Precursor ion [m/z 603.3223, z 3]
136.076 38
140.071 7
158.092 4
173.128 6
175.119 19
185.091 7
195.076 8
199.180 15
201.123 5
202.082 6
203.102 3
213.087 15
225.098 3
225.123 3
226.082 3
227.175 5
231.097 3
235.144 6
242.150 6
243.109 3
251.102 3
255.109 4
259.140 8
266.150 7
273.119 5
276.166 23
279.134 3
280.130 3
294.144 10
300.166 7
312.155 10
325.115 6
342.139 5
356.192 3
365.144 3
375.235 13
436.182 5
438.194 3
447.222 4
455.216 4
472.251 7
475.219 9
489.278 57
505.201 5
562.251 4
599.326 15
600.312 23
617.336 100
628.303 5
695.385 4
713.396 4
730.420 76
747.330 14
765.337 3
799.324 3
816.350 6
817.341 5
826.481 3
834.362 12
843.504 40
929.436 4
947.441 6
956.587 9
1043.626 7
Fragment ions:
m/z 175.119: y1 +R
m/z 276.166: y2 +T
m/z 375.235: y3 +V
m/z 489.278: y4 +N
m/z 617.336: y5 +Q
m/z 730.420: y6 +I
m/z 843.504: y7 +L
m/z 956.587: y8 +L
m/z 1043.626: y9 +S
m/z 231.097: b2 +ET
m/z 765.337: b7
m/z 158.092: y1-NH3
m/z 259.140: y2-NH3
m/z 472.251: y4-NH3
m/z 599.326: y5-H2O
m/z 600.312: y5-NH3
m/z 300.166: y5-H2O++
m/z 713.396: y6-NH3
m/z 826.481: y7-NH3
m/z 213.087: b2-H2O
m/z 312.155: b3-H2O
m/z 475.219: b4-H2O
m/z 562.251: b5-H2O
m/z 747.330: b7-H2O
m/z 834.362: b8-H2O
m/z 947.441: b9-H2O
m/z 203.102: a2
m/z 173.128: internal-TV-CO
m/z 199.180: internal-LL-CO
m/z 201.123: internal-TV
m/z 202.082: internal-SN
m/z 227.175: internal-LL
m/z 242.150: internal-IQ
m/z 243.109: internal-QN
m/z 251.102: internal-YS
m/z 255.109: internal-SNA-H2O
m/z 273.119: internal-SNA
m/z 356.192: internal-IQN
m/z 365.144: internal-YSN
m/z 436.182: internal-YSNA
m/z 136.076: immonium Y
Possible identities:
#1 ETVYSNASLLIQNVTR: 99%
Molecular formula: C78H130N22O27
Monoisotopic mass: 1806.9476 Da
Mass error: -1.4 ppm
Order not shown by the fragments: E1-T2, V3-A7

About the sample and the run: The analysed material came from Homo sapiens. Peptides were generated by digestion with trypsin. Precursor fragmentation: HCD.